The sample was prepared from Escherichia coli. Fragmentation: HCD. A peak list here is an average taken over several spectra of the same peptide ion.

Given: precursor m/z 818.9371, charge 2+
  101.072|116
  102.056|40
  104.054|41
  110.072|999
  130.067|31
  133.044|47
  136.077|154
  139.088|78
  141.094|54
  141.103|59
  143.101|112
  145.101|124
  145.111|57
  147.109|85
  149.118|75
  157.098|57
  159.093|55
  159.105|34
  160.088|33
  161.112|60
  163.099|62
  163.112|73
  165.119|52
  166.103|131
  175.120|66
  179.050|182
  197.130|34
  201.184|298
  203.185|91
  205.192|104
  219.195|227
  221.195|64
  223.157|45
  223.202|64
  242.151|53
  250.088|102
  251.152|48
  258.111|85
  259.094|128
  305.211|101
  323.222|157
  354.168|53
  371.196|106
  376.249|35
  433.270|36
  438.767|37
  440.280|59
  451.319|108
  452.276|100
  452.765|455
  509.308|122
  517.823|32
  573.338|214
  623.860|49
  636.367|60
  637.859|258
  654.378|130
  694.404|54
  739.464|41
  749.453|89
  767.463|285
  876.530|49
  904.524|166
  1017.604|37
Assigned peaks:
* 101.07 = Q immonium
* 102.06 = E immonium
* 110.07 = H immonium
* 133.04 = C(cam) immonium
* 179.05 = y1
* 223.16 = internal IH-CO
* 242.15 = internal IQ
* 250.09 = y2
* 251.15 = internal IH
* 258.11 = internal QE
* 305.21 = cleaved tag
* 371.20 = internal IQE
* 452.77 = b5²⁺
* 509.31 = b6²⁺
* 573.34 = b7²⁺
* 636.37 = b3-H2O
* 637.86 = b8²⁺
* 654.38 = b3
* 694.40 = b9²⁺
* 739.46 = a4
* 749.45 = b4-H2O
* 767.46 = b4
* 876.53 = a5
* 904.52 = b5
* 1017.60 = b6
First choice: (+304.21)-FTTIHIQELAC(+57.02) (high)
Modifications: an iTRAQ 8-plex tag on the N-terminus and carbamidomethylation on C11
Molecular formula: C66[13C]7H117N18[15N]O21S
Calculated mass: 1635.8597 Da
Cleavages seen: 8 of 10
From protein: DNA-directed RNA polymerase subunit beta (rpoB, P0A8V2)
Position in protein: 828-838